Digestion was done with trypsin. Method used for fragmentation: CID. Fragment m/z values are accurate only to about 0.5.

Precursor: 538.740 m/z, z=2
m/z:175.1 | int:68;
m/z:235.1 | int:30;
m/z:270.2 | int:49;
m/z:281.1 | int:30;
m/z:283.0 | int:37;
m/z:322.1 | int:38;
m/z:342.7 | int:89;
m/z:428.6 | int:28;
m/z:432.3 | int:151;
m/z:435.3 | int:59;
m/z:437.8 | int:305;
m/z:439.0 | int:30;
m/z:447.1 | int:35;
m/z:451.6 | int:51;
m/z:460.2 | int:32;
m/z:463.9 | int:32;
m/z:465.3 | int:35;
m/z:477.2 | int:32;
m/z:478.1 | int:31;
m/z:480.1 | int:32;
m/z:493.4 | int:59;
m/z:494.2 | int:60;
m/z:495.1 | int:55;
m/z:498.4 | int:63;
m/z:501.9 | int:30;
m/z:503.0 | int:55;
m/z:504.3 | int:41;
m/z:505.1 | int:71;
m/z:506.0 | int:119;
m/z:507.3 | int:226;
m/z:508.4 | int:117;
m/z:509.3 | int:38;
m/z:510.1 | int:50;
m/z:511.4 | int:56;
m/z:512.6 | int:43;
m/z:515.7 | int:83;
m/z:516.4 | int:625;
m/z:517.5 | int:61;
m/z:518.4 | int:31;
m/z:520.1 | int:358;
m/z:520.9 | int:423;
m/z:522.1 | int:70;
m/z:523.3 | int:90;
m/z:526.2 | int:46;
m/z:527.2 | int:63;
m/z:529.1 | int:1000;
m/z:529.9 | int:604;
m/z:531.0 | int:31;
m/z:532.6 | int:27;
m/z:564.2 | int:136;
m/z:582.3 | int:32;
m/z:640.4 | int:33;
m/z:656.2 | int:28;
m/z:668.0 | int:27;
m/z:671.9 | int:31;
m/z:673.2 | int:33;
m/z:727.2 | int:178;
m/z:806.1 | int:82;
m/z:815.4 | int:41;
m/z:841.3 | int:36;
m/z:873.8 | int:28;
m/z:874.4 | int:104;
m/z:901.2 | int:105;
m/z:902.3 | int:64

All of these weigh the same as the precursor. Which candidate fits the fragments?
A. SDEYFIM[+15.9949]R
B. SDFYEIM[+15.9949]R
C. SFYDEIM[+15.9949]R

SDFYEIM[+15.9949]R, candidate B. The counts of b and y ions that match are 8 for A, 10 for B and 8 for C.

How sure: near certain, 99%
Identified fragments: y3 = 435.3 | y4 = 564.2 | y5 = 727.2 | y6 = 874.4 | y6 2+ = 437.8